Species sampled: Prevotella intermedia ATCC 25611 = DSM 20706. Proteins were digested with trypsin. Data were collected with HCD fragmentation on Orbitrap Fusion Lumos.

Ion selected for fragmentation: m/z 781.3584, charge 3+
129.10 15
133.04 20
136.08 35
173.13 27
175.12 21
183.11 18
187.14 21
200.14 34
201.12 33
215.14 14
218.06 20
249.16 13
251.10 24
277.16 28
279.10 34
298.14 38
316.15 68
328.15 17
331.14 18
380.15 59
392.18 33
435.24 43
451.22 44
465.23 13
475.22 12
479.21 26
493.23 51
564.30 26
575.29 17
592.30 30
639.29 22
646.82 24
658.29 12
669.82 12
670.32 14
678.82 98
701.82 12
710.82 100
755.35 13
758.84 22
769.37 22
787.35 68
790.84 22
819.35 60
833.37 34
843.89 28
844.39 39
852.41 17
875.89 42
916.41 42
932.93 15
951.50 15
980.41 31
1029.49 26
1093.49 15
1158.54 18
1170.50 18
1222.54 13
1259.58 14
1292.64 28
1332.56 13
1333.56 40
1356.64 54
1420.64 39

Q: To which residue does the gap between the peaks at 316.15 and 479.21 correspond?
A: That is a gap of 163.06, so it matches tyrosine (Y) (residue mass 163.06).

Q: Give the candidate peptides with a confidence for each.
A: {"VTDYLIGC(cam)PTEIM(ox)GHGM(ox)PYR": 0.99}

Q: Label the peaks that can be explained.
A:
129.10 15 unassigned
133.04 20 imm C(cam)
136.08 35 imm Y
173.13 27 a2
175.12 21 y1
183.11 18 b2-H2O
187.14 21 unassigned
200.14 34 unassigned
201.12 33 b2
215.14 14 unassigned
218.06 20 unassigned
249.16 13 unassigned
251.10 24 unassigned
277.16 28 unassigned
279.10 34 unassigned
298.14 38 b3-H2O
316.15 68 b3
328.15 17 int. PTE
331.14 18 int. IGC(cam)
380.15 59 int. TDY
392.18 33 int. DYL
435.24 43 y3
451.22 44 a4
465.23 13 unassigned
475.22 12 unassigned
479.21 26 b4
493.23 51 int. TDYL
564.30 26 a5
575.29 17 y5-CH4SO
592.30 30 b5
639.29 22 y5
646.82 24 unassigned
658.29 12 unassigned
669.82 12 unassigned
670.32 14 unassigned
678.82 98 y12-CH4SO++
701.82 12 y12-H2O++
710.82 100 y12++
755.35 13 unassigned
758.84 22 y13-CH4SO++
769.37 22 y7-CH4SO
787.35 68 y14-CH4SO++
790.84 22 y13++
819.35 60 y14++
833.37 34 y7
843.89 28 y15-CH4SO++
844.39 39 y15-CH4SO++ iso1
852.41 17 unassigned
875.89 42 y15++
916.41 42 y8-CH4SO
932.93 15 unassigned
951.50 15 unassigned
980.41 31 y8
1029.49 26 y9-CH4SO
1093.49 15 y9
1158.54 18 y10-CH4SO
1170.50 18 unassigned
1222.54 13 y10
1259.58 14 y11-CH4SO
1292.64 28 unassigned
1332.56 13 unassigned
1333.56 40 unassigned
1356.64 54 y12-CH4SO
1420.64 39 y12

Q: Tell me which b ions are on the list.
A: b2, b3, b4 and b5.